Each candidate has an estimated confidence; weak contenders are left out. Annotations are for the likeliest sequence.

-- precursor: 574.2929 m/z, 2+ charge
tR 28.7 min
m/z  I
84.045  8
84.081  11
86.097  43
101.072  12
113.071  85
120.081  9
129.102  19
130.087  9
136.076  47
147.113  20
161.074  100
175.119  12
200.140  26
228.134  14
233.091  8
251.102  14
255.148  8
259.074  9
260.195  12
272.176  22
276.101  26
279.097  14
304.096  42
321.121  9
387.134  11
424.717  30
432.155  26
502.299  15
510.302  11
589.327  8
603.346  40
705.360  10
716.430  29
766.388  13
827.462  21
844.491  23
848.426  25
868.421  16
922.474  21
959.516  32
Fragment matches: y1 at 147.113, y2 at 260.195, y4 at 502.299, y5 at 603.346, y6 at 716.430, y7 at 844.491, y8 at 959.516, b2 at 304.096, b3 at 432.155, y1-H2O at 129.102, y1-NH3 at 130.087, y7-NH3 at 827.462, a1 at 161.074, a2 at 276.101, Imm-Q-NH3 at 84.045, Imm-K-NH3 at 84.081, Imm-L/I at 86.097, Imm-Q at 101.072
Proposed peptides:
* [Carbamidomethyl]-MDQLTNQLK [fairly confident]
Modifications: carbamidomethylation on the N-terminus; Monoisotopic mass: 1146.5703 Da; Explained intensity: 54%; Protein match: Tropomyosin (PSYICH_LOCUS13360, A0A9P0GJV2); Protein's organism: Psylliodes chrysocephalus; Order not fixed by the main ion series: N6-Q7

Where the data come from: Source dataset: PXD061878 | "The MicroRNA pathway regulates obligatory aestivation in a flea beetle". Species of origin: Psylliodes chrysocephalus. The study asks whether the microRNA pathway regulates obligatory summer dormancy (aestivation) in the cabbage stem flea beetle. Female adults fed dsRNA against Dicer-1 and Drosha, or control dsRNA against GFP, were sampled before aestivation (5 days) and during aestivation (15 days), with controls also at 30 days. Whole-body proteomes were compared by label-free quantification. Experimental condition: material: whole body, adult females (pool of 4). Protein cleavage by trypsin. Precursors were fragmented using HCD; instrument: Q Exactive.